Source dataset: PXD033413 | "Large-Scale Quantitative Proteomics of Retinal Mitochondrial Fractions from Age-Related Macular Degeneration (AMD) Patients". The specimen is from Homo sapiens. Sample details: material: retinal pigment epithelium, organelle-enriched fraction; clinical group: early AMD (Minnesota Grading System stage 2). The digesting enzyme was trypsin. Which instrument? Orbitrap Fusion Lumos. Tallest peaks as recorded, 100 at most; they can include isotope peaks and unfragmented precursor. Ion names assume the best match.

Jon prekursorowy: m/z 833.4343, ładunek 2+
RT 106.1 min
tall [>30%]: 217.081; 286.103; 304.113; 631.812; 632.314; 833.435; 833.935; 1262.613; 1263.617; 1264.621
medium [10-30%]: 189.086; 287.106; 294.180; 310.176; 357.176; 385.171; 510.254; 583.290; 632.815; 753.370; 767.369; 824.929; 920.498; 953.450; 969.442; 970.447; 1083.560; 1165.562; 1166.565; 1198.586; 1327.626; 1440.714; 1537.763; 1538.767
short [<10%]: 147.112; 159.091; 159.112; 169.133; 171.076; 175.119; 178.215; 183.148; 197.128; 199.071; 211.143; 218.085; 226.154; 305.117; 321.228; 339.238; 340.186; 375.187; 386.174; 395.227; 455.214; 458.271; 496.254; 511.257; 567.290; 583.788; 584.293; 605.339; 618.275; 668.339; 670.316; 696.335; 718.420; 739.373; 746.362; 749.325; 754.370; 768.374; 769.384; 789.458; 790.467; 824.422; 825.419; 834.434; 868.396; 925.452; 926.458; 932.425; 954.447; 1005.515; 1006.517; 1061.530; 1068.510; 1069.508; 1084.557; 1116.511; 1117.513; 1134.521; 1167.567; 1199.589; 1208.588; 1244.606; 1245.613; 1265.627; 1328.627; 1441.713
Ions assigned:
833.435 p^2
833.935 p^2 M+1
1537.763 y13
1327.626 y11
1083.560 y9
824.929 p-H2O^2 M+1
1538.767 y13 M+1
1440.714 y12
1198.586 y10
920.498 y8
1328.627 y11 M+1
789.458 y7
1441.713 y12 M+1
458.271 y4
824.422 p-H2O^2
605.339 y5
1084.557 y9 M+1
1199.589 y10 M+1
834.434 p^2 M+2
321.228 b3-H2O
718.420 y6
175.119 y1
226.154 b2
746.362 b6
1208.588 b10
1061.530 b9
339.238 b3
790.467 y7 M+1
Potential peptides:
  KPLEDYMALFPSVR (very strong)
Modified residues: none; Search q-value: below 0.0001; From protein: Polypeptide N-acetylgalactosaminyltransferase 10 (GALNT10, Q86SR1); Location: 194-207; Taxon: Homo sapiens; Observed mass: 1664.854 Da
Probable co-eluting peptide: SESVPPVTDWAWYK [z=2] - y1 147.112, b2 217.081, b3 304.113, y2 310.176, y3 496.254, y4 567.290, y5 753.370, y6 868.396, y7 969.442, y8 1068.510, y9 1165.562, y10 1262.613